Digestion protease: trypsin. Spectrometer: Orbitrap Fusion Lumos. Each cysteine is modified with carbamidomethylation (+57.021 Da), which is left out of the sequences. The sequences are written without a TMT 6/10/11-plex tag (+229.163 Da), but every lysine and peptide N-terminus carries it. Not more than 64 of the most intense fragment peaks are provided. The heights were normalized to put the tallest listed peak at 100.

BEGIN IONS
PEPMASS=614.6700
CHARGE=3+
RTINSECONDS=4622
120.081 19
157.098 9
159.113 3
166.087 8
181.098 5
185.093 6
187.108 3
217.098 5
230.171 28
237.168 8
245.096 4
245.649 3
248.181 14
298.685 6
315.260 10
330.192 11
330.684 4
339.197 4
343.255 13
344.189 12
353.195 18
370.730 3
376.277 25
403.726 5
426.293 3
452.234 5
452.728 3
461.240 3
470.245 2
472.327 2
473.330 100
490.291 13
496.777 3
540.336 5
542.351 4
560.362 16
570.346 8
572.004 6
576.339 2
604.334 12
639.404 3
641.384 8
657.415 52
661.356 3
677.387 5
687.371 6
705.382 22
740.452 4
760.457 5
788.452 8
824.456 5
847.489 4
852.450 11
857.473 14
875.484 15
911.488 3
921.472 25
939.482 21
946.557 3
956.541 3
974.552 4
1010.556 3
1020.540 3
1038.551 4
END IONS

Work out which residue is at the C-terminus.
K (lysine).

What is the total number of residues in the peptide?
Residues: 12.

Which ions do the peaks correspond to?
y2 473.330, y4 657.415, tag ion 230.171, b6-H2O 921.472, y1 376.277, b4 705.382, b6 939.482, imm. F 120.081, y3 560.362, b6-CH4SO 875.484, b2 490.291, b1 343.255, b3 604.334, b5 852.450, a1 315.260, internal PS-CO 157.098, b4-CH4SO 641.384, y2++ 237.168, b5-CH4SO 788.452, internal PS 185.093, b4-H2O 687.371, b3-CH4SO 540.336, a4 677.387, a5 824.456, y5-CH4SO 740.452, b7 1038.551, y3-H2O 542.351, b7-CH4SO 974.552, internal M[Oxidation]P 245.096, a6 911.488, y4-H2O 639.404, internal SV-CO 159.113, b2-CH4SO 426.293, internal SV 187.108, a7 1010.556, b7-H2O 1020.540, a3 576.339

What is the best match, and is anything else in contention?
IM[Oxidation]NTFSVM[Oxidation]PSPK 99%

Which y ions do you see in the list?
y1, y2, y3 and y4.